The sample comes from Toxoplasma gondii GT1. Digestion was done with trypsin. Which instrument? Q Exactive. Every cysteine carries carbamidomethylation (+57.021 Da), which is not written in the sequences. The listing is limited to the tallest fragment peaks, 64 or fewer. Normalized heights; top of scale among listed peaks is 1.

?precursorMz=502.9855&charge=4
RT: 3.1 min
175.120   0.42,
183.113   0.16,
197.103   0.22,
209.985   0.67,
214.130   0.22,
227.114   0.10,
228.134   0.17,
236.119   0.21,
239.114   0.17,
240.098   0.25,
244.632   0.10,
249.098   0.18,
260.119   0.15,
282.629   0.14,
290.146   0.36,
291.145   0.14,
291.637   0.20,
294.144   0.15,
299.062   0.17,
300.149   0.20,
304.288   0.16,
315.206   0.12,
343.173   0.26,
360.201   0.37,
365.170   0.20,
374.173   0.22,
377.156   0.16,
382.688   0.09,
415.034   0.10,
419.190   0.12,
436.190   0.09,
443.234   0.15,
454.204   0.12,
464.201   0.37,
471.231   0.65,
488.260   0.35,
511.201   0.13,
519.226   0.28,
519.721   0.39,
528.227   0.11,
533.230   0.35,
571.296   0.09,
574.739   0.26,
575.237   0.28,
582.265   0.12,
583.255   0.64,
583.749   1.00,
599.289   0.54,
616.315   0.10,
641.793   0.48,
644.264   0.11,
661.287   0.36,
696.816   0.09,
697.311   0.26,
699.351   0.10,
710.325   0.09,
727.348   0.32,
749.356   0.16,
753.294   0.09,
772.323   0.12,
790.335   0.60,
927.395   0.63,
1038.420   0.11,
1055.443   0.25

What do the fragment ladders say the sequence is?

Neutral mass 2007.913 Da (precursor m/z 502.9855, 4+).

y-ion series, C-terminus onward, starting at 19.018 (water plus a proton):
y1 175.120: +156.102 = R
y2 290.146: +115.026 = D
y3 419.190: +129.044 = E
y4 533.230: +114.040 = N
y5 661.287: +128.057 = Q
y6 790.335: +129.048 = E
y7 927.395: +137.060 = H
y8 1055.443: +128.048 = Q
Whole peptide (MH+) minus the last y ion: 953.48 = a gap that this step does not resolve

b ladder, starting at 1.007 for a proton, read from the N-terminus:
b2 214.130: +213.123 = a gap that could be G + R, or N + V
b3 343.173: +129.043 = E
b4 471.231: +128.058 = Q
b5 599.289: +128.058 = Q
b6 727.348: +128.059 = Q

b 727.348 plus y 1055.443 differs from the neutral mass plus two protons by 227.14 = a gap that could be A + R, or L/I + N, or Q + V

Reading, N- to C-terminus: (213.123 Da)EQQQ(227.14 Da)QHEQNEDR (unresolved stretches are given as masses).

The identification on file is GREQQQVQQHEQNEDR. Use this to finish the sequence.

Gap 213.123 -> GR (213.123)
Gap 227.14 -> VQ (227.127)
Whole peptide: calculated 2007.911 Da, measured 2007.913.

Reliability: 99%
Interpreted peaks:
583.749  y9-NH3++
471.231  b4+
583.255  y9-H2O++
927.395  y7+
790.335  y6+
599.289  b5+
641.793  y10++
175.120  y1+
519.721  y8-NH3++
464.201  y7++
661.287  y5+
290.146  y2+
533.230  y4+
727.348  b6+
519.226  y8-H2O++
343.173  b3+
697.311  y11-NH3++
1055.443  y8+
214.130  b2+
197.103  b2-NH3+
236.119  b4++
291.637  b5-NH3++
300.149  b5++
228.134  internal QV
443.234  a4+
291.145  b5-H2O++
419.190  y3+
772.323  y6-H2O+
454.204  b4-NH3+
582.265  b5-NH3+
528.227  y8++
1038.420  y8-NH3+
644.264  y5-NH3+
699.351  a6+
227.114  b4-H2O++
696.816  y11-H2O++
710.325  b6-NH3+
571.296  a5+